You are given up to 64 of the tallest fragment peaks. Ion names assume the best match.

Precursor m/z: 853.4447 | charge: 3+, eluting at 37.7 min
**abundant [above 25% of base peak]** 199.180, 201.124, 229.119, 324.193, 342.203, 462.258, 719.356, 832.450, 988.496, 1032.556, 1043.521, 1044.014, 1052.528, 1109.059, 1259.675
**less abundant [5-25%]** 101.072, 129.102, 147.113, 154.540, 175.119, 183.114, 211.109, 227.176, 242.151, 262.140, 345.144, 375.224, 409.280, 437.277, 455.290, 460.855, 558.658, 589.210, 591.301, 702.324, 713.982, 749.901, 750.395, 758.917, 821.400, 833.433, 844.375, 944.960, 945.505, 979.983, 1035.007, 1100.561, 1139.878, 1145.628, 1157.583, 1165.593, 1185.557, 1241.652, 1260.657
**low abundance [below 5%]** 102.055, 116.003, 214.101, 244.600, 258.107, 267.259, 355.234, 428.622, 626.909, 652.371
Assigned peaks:
147.113 → y1 +K
262.140 → y2 +D
375.224 → y3 +L
462.258 → y4 +S
591.301 → y5 +E
719.356 → y6 +Q
832.450 → y7 +L
1032.556 → y9 +SL
1145.628 → y10 +I
1259.675 → y11 +N
988.496 → y17++
1052.528 → y18++ +Q
1109.059 → y19++ +I
1165.593 → y20++ +L
229.119 → b2 +EV
342.203 → b3 +L
455.290 → b4 +I
129.102 → y1-H2O
702.324 → y6-NH3
749.901 → y13-NH3++
979.983 → y17-NH3++
1043.521 → y18-H2O++
1044.014 → y18-NH3++
1100.561 → y19-NH3++
211.109 → b2-H2O
324.193 → b3-H2O
437.277 → b4-H2O
652.371 → b6-H2O
102.055 → a1
201.124 → a2
199.180 → internal-LI-CO
227.176 → internal-LI
242.151 → internal-IQ
258.107 → internal-QE
355.234 → internal-LIQ
101.072 → imm. Q
750.395 → y13-NH3++ isotope
Match: EVLIQSEEDQKNISLLQESLDK [very strong, 99%]
Chemical formula: C109H184N28O42
Theoretical neutral mass: 2557.3123 Da
Precursor mass error: -0.0 ppm
Matched intensity: 83%
Order not fixed by the main ion series: E1-V2, S6-K11, S14-L15

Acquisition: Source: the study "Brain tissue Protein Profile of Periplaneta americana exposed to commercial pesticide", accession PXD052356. The sample was sourced from Periplaneta americana. Recorded for this sample: material: brain tissue; treatment: commercial pesticide (Laxman Rekha). Proteins were proteolysed with trypsin. Instrument: Q Exactive, HCD.